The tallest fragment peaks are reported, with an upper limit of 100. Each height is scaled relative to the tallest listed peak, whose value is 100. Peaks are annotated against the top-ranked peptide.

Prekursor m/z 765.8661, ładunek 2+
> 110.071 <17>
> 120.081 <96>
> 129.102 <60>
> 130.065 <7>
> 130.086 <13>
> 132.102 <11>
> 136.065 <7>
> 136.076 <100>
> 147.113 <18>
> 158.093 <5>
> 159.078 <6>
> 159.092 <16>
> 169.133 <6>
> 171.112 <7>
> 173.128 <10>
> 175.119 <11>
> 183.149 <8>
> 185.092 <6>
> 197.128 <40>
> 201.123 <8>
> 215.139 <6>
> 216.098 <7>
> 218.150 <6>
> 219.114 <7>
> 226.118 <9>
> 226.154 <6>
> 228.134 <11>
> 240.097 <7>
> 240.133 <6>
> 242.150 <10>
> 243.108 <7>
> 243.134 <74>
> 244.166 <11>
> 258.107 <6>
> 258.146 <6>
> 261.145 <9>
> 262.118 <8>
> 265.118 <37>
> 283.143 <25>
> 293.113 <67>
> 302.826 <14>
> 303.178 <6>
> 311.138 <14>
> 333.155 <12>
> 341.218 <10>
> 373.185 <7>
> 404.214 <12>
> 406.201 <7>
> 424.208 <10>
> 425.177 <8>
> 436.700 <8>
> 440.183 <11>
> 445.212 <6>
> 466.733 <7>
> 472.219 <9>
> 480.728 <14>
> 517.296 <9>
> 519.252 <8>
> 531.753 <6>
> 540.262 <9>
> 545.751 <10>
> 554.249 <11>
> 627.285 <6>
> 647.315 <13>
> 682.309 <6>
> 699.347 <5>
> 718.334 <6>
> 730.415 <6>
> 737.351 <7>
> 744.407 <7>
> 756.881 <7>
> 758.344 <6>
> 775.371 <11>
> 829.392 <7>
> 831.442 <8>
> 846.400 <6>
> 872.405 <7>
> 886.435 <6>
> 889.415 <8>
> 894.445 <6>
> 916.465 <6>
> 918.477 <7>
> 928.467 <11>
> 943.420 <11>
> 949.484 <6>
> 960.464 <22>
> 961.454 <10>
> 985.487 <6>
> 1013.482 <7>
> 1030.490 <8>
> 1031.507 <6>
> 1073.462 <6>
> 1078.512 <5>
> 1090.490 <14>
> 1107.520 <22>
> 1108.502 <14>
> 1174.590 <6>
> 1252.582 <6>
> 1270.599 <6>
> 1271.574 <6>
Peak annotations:
132.10  y1
261.15  y2
424.21  y3
262.12  b2
519.25  b4
647.32  b5
775.37  b6
889.42  b7
445.21  b7++
960.46  b8
480.73  b8++
1107.52  b9
1270.60  b10
243.13  y2-H2O
406.20  y3-H2O
373.19  b3-NH3
758.34  b6-NH3
436.70  b7-NH3++
943.42  b8-NH3
472.22  b8-NH3++
1090.49  b9-NH3
545.75  b9-NH3++
1252.58  b10-H2O
627.29  b10-NH3++
333.16  internal-NAF
440.18  internal-FYE
120.08  Imm-F
136.08  Imm-Y
Sequence: FNKEQQNAFYEI
Confidence: 99%
Not ruled out: nothing close
Chemical formula: C70H99N17O22 | Calculated mass: 1529.7151 Da | Error: +1.7 ppm | Backbone bonds with an ion: 9 of 11 | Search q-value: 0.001 | From protein: Immunoglobulin G-binding protein A (spa, P38507) | Organism: Staphylococcus aureus

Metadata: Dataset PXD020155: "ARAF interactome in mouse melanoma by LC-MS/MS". The sample analysed here came from Mus musculus. Sample details: strain: NRAS-mutated mouse melanoma cells; material: cultured melanoma cells; medium: HAM F-12 with 10% fetal bovine serum; extract: anti-ARAF immunoprecipitation, on-bead tryptic digest. Protein digestion was performed with trypsin. Spectra from Q Exactive HF-X, fragmentation method HCD.